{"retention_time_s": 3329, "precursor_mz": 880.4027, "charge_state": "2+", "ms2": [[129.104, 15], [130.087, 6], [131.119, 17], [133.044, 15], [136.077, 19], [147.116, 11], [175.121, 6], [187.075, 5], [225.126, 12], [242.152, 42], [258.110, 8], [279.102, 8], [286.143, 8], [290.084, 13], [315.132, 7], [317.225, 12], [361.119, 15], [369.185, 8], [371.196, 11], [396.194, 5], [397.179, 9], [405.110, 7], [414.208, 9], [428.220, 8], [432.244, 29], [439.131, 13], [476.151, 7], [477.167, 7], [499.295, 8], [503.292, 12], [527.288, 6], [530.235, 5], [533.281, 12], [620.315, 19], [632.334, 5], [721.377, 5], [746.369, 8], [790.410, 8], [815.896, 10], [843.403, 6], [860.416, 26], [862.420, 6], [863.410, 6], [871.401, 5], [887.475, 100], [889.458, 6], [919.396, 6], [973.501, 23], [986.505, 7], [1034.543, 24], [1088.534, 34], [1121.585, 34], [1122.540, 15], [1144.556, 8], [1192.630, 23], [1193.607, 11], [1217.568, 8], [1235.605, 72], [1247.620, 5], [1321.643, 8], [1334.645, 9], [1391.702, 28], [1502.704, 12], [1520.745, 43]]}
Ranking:
1) YDC[Carbamidomethyl]EASFPGISTGPMK	99%
Elemental formula: C76H114N18O26S2
Calculated mass: 1758.7593 Da
Error: +17.9 ppm
Explained intensity: 36%
Bonds covered: 10 of 15
Taxon: Homo sapiens
Specificity: one end was not made by the enzyme
Annotated peaks:
y1-H2O	129.104
y1-NH3	130.087
Imm-C(cam)	133.044
Imm-Y	136.077
y1	147.116
b2	279.102
int. C[Carbamidomethyl]EA	361.119
int. DC[Carbamidomethyl]E	405.110
b3	439.131
int. DC[Carbamidomethyl]EA	476.151
y5	533.281
y6	620.315
y8	790.410
precursor-H2O^2	871.401
y9	887.475
y10	1034.543
y11	1121.585
y12	1192.630
y13	1321.643

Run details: Sample organism: Homo sapiens. Sample details: strain: HK-2; material: cells. The proteins were cleaved with trypsin. Spectra were acquired by HCD fragmentation; the instrument was Q Exactive.